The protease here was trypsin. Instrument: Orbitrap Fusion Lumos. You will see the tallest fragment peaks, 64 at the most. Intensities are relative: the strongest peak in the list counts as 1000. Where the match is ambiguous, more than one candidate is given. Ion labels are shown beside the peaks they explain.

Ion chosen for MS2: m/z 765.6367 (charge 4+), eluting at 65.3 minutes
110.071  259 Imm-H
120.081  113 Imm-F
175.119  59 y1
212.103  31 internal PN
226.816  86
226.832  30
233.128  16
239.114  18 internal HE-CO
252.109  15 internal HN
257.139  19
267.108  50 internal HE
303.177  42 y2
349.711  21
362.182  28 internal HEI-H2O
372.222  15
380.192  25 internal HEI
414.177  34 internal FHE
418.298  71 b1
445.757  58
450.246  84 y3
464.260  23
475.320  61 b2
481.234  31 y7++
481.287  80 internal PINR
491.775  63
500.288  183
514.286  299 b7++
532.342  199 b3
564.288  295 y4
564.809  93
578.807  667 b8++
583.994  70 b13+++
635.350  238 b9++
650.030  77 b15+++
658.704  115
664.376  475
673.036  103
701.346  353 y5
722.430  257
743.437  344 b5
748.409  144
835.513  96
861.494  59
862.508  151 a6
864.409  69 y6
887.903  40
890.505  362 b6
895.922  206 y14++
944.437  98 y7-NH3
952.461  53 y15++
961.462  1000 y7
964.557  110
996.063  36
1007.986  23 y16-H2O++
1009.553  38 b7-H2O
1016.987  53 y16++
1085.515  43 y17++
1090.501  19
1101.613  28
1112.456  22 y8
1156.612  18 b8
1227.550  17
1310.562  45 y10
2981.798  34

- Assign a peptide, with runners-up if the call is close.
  {"(tmtpro)-LGGPNFHEIPINRPTC(triox)PYHNFQR": "90%"}

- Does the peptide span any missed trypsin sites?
  Missed cleavages: none.

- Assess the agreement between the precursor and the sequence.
  The calculated m/z is 765.6362, so the error is +0.7 ppm.

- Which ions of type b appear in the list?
  b1, b2, b3, b5, b6, b7, b8, b9, b13 and b15.